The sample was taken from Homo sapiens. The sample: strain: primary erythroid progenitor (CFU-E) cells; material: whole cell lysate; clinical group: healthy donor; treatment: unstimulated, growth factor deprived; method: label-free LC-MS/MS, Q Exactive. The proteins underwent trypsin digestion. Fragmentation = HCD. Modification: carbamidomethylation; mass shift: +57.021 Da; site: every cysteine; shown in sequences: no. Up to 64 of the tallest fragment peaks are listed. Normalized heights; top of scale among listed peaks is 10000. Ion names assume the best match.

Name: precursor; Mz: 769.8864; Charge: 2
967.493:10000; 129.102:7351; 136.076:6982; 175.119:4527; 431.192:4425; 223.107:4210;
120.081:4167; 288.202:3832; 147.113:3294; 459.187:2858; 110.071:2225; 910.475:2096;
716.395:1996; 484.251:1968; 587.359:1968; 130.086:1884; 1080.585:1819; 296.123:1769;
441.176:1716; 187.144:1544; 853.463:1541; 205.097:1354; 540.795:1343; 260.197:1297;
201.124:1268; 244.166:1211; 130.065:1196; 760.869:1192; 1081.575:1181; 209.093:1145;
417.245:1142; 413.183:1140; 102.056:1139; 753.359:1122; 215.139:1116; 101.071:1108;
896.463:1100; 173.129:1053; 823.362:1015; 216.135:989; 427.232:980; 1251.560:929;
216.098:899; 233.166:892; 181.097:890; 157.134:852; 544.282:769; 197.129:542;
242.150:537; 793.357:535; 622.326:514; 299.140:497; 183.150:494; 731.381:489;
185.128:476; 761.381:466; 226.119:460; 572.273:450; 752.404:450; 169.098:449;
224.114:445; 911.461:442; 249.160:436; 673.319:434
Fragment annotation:
101.071,imm Q
102.056,imm E
110.071,imm H
136.076,imm Y
175.119,y1
181.097,a2
209.093,b2
288.202,y2
296.123,b3
417.245,y3
427.232,y7^2+
431.192,a4
441.176,b4-H2O
459.187,b4
484.251,y9^2+
540.795,y10^2+
572.273,b5
587.359,y5
622.326,y11^2+
716.395,y6
760.869,precursor-H2O^2+
761.381,precursor-NH3^2+
823.362,b8
853.463,y7
910.475,y8
967.493,y9
1080.585,y10
1251.560,b12
What it could be:
#1 (pyro)-QPSYIGGHEGLELR | 0.99
Modifications: cyclisation to pyroglutamate on the N-terminus
Formula: C68H103N19O22
Calculated mass: 1537.7525 Da
Error: +3.7 ppm
Share of listed intensity explained: 57%
Backbone bonds with an ion: 11 of 13
From protein: Chromodomain-helicase-DNA-binding protein 1 (CHD1, O14646)
Neutral mass: 1537.758 Da
Stretches of unproven order: Q1-P2, G10-L11